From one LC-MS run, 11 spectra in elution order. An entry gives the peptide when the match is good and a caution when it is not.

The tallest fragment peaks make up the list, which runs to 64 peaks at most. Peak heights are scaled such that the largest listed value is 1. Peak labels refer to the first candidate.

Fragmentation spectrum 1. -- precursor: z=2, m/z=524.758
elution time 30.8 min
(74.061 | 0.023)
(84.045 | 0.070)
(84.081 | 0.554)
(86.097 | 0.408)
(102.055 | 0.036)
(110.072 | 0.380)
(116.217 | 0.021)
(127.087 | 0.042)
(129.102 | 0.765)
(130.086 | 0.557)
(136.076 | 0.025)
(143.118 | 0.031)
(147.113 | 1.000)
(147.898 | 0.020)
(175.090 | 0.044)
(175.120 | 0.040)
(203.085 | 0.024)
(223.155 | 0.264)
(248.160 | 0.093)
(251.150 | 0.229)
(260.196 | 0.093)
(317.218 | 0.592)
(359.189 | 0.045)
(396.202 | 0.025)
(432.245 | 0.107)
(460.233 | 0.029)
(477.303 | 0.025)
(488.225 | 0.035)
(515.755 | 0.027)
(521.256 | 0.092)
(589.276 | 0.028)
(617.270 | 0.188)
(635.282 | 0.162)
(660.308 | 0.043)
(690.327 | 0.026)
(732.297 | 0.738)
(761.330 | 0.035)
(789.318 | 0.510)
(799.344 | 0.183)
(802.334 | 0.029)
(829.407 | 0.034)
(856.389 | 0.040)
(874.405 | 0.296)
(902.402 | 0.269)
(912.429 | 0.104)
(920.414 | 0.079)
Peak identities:
* 147.113 = y(1)
* 260.196 = y(2)
* 317.218 = y(3)
* 432.245 = y(4)
* 690.327 = y(6)
* 203.085 = b(2)
* 359.189 = b(3)
* 488.225 = b(4)
* 617.270 = b(5)
* 732.297 = b(6)
* 789.318 = b(7)
* 902.402 = b(8)
* 129.102 = y(1)-H2O
* 130.086 = y(1)-NH3
* 829.407 = y(7)-NH3
* 175.090 = a(2)
* 460.233 = a(4)
* 589.276 = a(5)
* 874.405 = a(8)
* 515.755 = parent-H2O²⁺
* 84.045 = immonium E-H2O
* 84.081 = immonium K-NH3
* 86.097 = immonium L/I
* 102.055 = immonium E
Peptide: AMREEN[+0.9840]GLK 0.99

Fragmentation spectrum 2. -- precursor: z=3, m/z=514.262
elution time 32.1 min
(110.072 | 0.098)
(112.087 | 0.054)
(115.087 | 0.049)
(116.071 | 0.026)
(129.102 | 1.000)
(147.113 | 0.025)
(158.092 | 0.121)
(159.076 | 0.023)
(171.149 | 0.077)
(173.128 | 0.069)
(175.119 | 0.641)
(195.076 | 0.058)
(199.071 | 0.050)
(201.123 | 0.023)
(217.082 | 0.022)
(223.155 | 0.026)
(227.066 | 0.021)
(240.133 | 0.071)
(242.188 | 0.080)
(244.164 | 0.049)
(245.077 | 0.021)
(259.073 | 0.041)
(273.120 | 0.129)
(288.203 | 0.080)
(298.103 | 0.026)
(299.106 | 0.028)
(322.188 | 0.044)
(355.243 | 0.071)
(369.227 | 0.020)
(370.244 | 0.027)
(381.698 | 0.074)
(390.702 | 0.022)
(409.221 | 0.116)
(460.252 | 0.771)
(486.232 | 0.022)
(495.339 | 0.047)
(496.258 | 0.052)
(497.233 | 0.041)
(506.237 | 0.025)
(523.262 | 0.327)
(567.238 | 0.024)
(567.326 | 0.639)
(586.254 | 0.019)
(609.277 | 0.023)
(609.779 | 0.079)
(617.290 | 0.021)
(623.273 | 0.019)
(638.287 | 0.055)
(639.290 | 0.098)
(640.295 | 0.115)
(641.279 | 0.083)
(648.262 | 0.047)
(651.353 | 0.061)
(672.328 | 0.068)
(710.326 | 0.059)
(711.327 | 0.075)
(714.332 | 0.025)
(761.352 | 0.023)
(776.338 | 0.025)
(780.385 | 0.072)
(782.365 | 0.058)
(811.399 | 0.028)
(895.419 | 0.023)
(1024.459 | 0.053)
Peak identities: none
Peptide: unassigned

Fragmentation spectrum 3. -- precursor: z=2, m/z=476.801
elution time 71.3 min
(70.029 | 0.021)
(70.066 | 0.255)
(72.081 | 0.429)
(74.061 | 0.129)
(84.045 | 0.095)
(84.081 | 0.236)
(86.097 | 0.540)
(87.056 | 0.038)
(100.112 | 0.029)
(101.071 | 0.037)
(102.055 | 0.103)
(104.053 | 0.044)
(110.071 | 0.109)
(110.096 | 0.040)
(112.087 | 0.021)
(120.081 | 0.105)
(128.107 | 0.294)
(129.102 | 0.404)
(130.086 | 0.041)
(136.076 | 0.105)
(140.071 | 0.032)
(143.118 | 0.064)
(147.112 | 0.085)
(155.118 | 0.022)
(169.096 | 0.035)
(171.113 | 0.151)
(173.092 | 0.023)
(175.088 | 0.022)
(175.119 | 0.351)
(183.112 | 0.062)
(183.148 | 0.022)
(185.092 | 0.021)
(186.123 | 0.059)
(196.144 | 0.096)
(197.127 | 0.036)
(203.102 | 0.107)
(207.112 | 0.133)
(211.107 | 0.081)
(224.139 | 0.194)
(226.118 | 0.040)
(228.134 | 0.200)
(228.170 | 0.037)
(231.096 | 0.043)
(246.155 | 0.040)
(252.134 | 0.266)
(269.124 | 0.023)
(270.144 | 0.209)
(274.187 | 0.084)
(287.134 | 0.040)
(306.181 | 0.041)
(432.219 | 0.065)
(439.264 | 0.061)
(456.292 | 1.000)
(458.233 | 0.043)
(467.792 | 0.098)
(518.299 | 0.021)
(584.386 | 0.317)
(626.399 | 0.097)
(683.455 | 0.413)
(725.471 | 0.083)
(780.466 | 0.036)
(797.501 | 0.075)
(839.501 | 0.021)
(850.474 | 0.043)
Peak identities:
* 175.119 = y(1)
* 246.155 = y(2)
* 456.292 = y(4)
* 584.386 = y(5)
* 683.455 = y(6)
* 797.501 = y(7)
* 270.144 = b(2)
* 439.264 = y(4)-NH3
* 780.466 = y(7)-NH3
* 252.134 = b(2)-H2O
* 128.107 = a(1)
* 467.792 = parent-H2O²⁺
* 228.170 = internal VK
* 70.066 = immonium P
* 72.081 = immonium V
* 84.081 = immonium K-NH3
* 86.097 = immonium L/I
* 87.056 = immonium N
* 112.087 = immonium R-NH3
Peptide: [+42.0106]-LNVKPLAR 0.90

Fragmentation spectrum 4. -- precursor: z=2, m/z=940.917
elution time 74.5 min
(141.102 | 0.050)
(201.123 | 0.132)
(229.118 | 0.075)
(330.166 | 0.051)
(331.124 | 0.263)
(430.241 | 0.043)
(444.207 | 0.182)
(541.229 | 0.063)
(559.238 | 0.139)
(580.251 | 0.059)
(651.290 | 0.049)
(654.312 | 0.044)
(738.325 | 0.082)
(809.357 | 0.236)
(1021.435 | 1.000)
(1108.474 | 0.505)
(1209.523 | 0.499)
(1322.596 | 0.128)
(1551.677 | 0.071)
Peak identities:
* 580.251 = y(5)
* 651.290 = y(6)
* 738.325 = y(7)
* 809.357 = y(8)
* 1021.435 = y(10)
* 1108.474 = y(11)
* 1209.523 = y(12)
* 1322.596 = y(13)
* 1551.677 = y(16)
* 229.118 = b(2)
* 330.166 = b(3)
* 444.207 = b(5)
* 559.238 = b(6)
* 541.229 = b(6)-H2O
* 654.312 = b(7)-H2O
* 201.123 = a(2)
* 331.124 = internal TGGD
Peptide: DLTGGDLTSPDASASSC[+57.0215]GR[+14.0157] 0.85

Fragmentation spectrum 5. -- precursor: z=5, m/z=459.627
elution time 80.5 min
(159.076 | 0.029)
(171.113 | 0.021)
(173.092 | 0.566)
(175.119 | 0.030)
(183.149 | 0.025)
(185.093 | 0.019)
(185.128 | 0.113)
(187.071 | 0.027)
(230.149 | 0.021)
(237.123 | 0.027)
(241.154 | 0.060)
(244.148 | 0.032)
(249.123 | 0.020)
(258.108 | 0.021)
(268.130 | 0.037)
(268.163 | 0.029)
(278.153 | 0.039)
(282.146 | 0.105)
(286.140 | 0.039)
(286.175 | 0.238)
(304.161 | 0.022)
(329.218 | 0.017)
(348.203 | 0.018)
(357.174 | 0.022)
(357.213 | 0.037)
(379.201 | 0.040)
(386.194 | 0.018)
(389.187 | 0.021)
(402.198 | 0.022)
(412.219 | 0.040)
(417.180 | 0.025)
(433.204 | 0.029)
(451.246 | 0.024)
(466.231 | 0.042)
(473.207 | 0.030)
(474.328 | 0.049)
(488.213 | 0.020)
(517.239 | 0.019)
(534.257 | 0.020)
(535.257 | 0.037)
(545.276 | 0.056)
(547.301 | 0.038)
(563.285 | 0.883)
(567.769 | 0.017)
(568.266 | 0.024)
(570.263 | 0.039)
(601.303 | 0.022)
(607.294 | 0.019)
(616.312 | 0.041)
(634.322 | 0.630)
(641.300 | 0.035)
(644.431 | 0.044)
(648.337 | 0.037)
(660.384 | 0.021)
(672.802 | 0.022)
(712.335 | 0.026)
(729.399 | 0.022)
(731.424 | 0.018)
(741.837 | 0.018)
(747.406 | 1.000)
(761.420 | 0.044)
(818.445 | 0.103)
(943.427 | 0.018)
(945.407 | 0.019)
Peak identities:
* 535.257 = y(4)
* 268.130 = y(4)²⁺
* 634.322 = y(5)
* 386.194 = y(6)²⁺
* 943.427 = y(8)
* 672.802 = y(12)²⁺
* 230.149 = b(2)
* 173.092 = b(3)²⁺
* 402.198 = b(4)
* 389.187 = y(3)-NH3
* 517.239 = y(4)-H2O
* 616.312 = y(5)-H2O
* 286.140 = internal N[+0.9840]GL
* 348.203 = internal PLH
* 488.213 = internal VEC[+57.0215]V
Peptide: TKN[+0.9840]GLSPLHMAAQGDHVEC[+57.0215]VK via the M+1 peak 0.65

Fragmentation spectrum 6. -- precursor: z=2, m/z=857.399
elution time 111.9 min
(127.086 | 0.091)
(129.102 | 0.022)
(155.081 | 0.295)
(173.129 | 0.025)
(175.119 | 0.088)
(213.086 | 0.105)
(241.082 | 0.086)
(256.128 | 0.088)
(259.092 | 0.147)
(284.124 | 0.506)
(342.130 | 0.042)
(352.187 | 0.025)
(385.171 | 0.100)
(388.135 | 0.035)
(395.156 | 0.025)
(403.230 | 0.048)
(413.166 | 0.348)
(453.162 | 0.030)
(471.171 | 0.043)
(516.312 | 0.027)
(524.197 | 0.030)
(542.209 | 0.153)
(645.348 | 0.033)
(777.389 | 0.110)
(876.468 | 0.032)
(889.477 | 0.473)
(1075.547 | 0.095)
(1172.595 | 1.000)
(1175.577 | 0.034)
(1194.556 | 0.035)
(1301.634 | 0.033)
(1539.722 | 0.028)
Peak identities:
* 175.119 = y(1)
* 403.230 = y(3)
* 516.312 = y(4)
* 889.477 = y(7)
* 1075.547 = y(9)
* 1172.595 = y(10)
* 1301.634 = y(11)
* 155.081 = b(2)
* 284.124 = b(3)
* 413.166 = b(4)
* 542.209 = b(5)
* 395.156 = b(4)-H2O
* 524.197 = b(5)-H2O
* 127.086 = a(2)
* 256.128 = a(3)
* 385.171 = a(4)
* 241.082 = internal EE-H2O
* 259.092 = internal EE
* 388.135 = internal EEE
Peptide: [+26.0157]-AGEEEPGEPFEIVER 0.85

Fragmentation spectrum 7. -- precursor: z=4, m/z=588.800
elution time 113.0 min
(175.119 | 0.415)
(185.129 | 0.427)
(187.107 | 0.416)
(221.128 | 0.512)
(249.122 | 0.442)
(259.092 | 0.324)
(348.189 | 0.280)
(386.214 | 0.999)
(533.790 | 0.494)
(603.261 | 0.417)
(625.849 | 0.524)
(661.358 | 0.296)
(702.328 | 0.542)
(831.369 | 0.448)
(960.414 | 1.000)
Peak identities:
* 175.119 = y(1)
* 386.214 = y(3)
* 533.790 = y(9)²⁺
* 625.849 = y(11)²⁺
* 603.261 = b(5)
* 702.328 = b(6)
* 831.369 = b(7)
* 960.414 = b(8)
* 185.129 = internal AI
* 259.092 = internal EE
Peptide: [+42.0106]-KSESEVEEAAAIIAQRPDNPR 0.35

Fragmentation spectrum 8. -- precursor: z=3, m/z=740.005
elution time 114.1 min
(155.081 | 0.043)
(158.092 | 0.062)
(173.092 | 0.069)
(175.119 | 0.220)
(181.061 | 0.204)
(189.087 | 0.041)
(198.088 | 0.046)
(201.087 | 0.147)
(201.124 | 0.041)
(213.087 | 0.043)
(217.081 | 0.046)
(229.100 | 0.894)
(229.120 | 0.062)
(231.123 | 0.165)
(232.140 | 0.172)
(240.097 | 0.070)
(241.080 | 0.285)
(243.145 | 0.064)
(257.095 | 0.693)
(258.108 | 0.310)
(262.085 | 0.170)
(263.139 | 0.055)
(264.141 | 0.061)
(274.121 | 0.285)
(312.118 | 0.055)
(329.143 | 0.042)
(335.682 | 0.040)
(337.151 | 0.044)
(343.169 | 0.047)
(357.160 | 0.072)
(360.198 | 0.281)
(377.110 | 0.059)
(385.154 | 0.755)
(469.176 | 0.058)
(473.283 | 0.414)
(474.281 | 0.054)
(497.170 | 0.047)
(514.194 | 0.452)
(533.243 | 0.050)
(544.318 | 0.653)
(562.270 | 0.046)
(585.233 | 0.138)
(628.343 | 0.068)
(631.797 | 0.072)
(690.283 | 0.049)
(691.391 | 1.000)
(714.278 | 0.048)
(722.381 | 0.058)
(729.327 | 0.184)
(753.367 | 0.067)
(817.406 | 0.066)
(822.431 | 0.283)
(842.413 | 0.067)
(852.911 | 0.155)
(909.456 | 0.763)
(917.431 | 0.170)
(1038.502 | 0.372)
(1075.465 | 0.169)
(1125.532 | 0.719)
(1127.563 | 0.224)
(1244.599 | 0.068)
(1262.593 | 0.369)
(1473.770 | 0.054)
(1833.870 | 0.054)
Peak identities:
* 175.119 = y(1)
* 232.140 = y(2)
* 360.198 = y(3)
* 473.283 = y(4)
* 544.318 = y(5)
* 691.391 = y(6)
* 822.431 = y(7)
* 909.456 = y(8)
* 1038.502 = y(9)
* 1125.532 = y(10)
* 1262.593 = y(11)
* 631.797 = y(11)²⁺
* 852.911 = y(15)²⁺
* 1833.870 = y(16)
* 917.431 = y(16)²⁺
* 257.095 = b(2)
* 385.154 = b(3)
* 514.194 = b(4)
* 585.233 = b(5)
* 714.278 = b(6)
* 158.092 = y(1)-NH3
* 343.169 = y(3)-NH3
* 1244.599 = y(11)-H2O
* 497.170 = b(4)-NH3
* 1075.465 = b(9)-H2O
* 690.283 = b(12)-NH3²⁺
* 229.100 = a(2)
* 357.160 = a(3)
* 173.092 = internal EA-CO
* 189.087 = internal SE-CO
* 201.087 = internal EA
* 217.081 = internal SE
* 240.097 = internal QE-H2O
* 243.145 = internal NK
* 258.108 = internal QE
* 329.143 = internal QEA
Peptide: C[+39.9949]LQEAENKHSESMFALQGR 0.75

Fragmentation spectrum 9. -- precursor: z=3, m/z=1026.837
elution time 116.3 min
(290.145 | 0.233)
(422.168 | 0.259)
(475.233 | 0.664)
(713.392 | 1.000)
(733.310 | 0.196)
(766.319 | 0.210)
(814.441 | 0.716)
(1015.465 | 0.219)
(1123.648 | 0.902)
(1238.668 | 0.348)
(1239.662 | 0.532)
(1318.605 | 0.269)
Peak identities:
* 713.392 = y(7)
* 814.441 = y(8)
* 1123.648 = y(11)
* 1238.668 = y(12)
* 733.310 = b(7)
* 1239.662 = y(12) M+1
Peptide: NSM[+15.9949]SSLPTHSTTSSYQLDPLVTPVGPTSR via the M+2 peak 0.50; alternatively NSMSSLP[+15.9949]THSTTSSYQLDPLVTPVGPTSR via the M+2 peak 0.05
These differ only in where the modification sits.

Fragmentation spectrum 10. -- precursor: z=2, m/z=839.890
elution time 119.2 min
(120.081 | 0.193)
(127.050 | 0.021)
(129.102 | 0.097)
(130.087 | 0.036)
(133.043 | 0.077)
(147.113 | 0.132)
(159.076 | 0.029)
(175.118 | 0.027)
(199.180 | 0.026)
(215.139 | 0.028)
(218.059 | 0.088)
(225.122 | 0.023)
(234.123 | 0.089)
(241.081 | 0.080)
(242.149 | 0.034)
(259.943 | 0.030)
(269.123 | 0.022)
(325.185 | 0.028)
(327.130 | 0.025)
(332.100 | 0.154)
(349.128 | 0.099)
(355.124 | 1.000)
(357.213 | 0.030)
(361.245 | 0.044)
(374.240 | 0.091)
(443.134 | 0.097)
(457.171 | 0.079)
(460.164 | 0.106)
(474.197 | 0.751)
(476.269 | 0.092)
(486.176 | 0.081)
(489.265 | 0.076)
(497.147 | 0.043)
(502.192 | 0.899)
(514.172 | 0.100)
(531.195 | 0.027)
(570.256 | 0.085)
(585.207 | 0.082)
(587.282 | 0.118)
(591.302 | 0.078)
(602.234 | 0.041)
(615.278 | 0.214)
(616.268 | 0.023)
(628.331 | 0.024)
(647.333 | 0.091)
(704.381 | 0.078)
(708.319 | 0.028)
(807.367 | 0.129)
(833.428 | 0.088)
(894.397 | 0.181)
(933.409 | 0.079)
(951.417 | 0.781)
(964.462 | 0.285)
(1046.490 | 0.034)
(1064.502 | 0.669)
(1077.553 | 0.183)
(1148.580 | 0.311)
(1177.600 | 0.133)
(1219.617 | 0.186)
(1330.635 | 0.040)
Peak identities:
* 147.113 = y(1)
* 361.245 = y(3)
* 476.269 = y(4)
* 591.302 = y(5)
* 704.381 = y(6)
* 833.428 = y(7)
* 964.462 = y(8)
* 1077.553 = y(9)
* 1148.580 = y(10)
* 1219.617 = y(11)
* 218.059 = b(2)
* 332.100 = b(3)
* 460.164 = b(4)
* 531.195 = b(5)
* 602.234 = b(6)
* 129.102 = y(1)-H2O
* 130.087 = y(1)-NH3
* 1330.635 = y(12)-NH3
* 443.134 = b(4)-NH3
* 514.172 = b(5)-NH3
* 585.207 = b(6)-NH3
* 133.043 = a(1)
Peptide: C[+57.0215]GNQAAIMELDDTLK 0.90

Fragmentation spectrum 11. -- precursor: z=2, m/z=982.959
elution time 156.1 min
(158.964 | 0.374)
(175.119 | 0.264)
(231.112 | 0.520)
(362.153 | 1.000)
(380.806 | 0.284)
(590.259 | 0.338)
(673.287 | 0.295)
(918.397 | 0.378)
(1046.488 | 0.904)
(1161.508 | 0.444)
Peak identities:
* 175.119 = y(1)
* 1046.488 = y(10)
* 1161.508 = y(11)
* 231.112 = b(2)
* 362.153 = b(3)
* 590.259 = b(5)
* 673.287 = b(6)-H2O
Peptide: [+26.0157]-FGMLDTIDGPGMEDTALR 0.40

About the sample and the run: The sample was taken from Mus musculus. Conditions of this sample: material: whole brain lysate immunoprecipitate; treatment: control IgG IP; extract: gel plug in-gel tryptic digest. Proteolytic enzyme: trypsin. The mass spectrometer used for acquisition was Q Exactive Plus.